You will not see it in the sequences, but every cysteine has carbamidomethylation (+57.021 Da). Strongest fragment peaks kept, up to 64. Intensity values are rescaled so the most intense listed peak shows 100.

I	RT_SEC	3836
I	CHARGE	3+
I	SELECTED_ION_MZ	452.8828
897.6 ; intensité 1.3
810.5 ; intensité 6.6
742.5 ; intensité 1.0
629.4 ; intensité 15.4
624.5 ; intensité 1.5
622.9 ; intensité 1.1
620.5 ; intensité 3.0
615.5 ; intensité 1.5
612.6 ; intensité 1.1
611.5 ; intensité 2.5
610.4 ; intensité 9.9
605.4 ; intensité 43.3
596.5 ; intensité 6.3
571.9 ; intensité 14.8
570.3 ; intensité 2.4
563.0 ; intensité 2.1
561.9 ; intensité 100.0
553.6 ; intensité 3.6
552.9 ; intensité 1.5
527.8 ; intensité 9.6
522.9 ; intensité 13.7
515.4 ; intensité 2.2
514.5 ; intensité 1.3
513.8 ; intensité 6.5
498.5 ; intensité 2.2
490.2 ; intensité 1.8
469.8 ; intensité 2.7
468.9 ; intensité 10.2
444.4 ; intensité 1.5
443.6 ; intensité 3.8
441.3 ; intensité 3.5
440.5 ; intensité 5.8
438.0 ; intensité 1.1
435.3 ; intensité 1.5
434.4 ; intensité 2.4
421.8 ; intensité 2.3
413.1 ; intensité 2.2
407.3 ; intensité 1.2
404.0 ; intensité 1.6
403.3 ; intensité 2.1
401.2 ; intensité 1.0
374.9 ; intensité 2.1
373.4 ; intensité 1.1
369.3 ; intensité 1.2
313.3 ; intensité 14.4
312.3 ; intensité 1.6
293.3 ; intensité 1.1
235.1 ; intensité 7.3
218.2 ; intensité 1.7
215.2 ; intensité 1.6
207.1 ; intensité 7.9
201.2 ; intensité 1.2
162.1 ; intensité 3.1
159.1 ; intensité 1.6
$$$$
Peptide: FSWGHINSDQR(+10) - 0.99
Modifications: a heavy SILAC label on R11
Formula: C53[13C]6H83N15[15N]4O18
Theoretical neutral mass: 1355.6246 Da
Matched intensity: 69%
Protein match: Putative formate dehydrogenase SAV2309 (SAV2309, Q931G2)
Position in protein: 304-314
Taxon: Staphylococcus aureus
What each peak is: 207.1 is a2; 235.1 is b2; 313.3 is y2; 403.3 is b3-H2O; 421.8 is b7++; 440.5 is y7++; 468.9 is y8++; 513.8 is b9-H2O++; 515.4 is y4; 522.9 is b9++; 561.9 is y9++; 596.5 is y10-H2O++; 605.4 is y10++; 629.4 is y5

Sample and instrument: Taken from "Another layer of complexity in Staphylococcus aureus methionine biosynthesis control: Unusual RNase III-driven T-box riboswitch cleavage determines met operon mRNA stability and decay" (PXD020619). Sampled organism(s): Staphylococcus aureus subsp. aureus str. Newman. Peptides were generated by digestion with trypsin. The peptide ions were fragmented by CID. Fragments were measured at unit resolution, so match them within 0.5 m/z.